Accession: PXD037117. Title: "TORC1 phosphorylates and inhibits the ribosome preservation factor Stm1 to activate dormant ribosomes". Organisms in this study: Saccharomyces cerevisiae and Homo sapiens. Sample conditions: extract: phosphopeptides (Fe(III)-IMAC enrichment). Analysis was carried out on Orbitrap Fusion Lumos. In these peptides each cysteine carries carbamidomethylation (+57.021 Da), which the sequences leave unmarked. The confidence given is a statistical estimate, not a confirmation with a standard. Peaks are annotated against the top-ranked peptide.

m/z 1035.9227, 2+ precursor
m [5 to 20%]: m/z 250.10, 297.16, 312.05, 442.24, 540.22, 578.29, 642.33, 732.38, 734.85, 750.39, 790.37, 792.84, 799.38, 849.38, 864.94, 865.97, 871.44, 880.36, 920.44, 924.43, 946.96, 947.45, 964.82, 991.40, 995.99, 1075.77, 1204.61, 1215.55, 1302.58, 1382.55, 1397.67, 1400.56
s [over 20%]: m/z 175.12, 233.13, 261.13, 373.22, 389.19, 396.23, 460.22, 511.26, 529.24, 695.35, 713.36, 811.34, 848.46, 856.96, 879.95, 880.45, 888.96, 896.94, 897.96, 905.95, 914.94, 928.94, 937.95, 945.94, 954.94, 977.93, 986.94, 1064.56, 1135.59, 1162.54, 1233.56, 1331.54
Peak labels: 175.12 is y1 | 373.22 is y3 | 540.22 is y4 | 811.34 is y7 | 1331.54 is y11 | 261.13 is b2 | 389.19 is b3 | 460.22 is b4 | 442.24 is y4-H3PO4 | 713.36 is y7-H3PO4 | 880.36 is y8-H3PO4 | 1233.56 is y11-H3PO4 | 1400.56 is y12-H3PO4 | 792.84 is y14-H3PO4 2+ | 396.23 is b4-CH4SO | 642.33 is b6-H3PO4 | 947.45 is b8-H2O | 1162.54 is b10-H3PO4 | 233.13 is a2 | 986.94 is precursor-H3PO4 2+
Sequences that fit:
* M(+15.99)LQAIS(+79.97)PKQS(+79.97)PSSS(+79.97)PTR (confidence 0.95)
Modifications: oxidation on M1, phosphorylation on S6, phosphorylation on S10 and phosphorylation on S14 | Formula: C76H134N23O36P3S | Calculated monoisotopic mass: 2069.8295 Da | Precursor mass error: +0.6 ppm | Bonds covered: 8 of 16 | Measured neutral mass: 2069.831 Da | Stretches of unproven order: M1-L2, I5-S6, P7-S10, P11-S13, P15-T16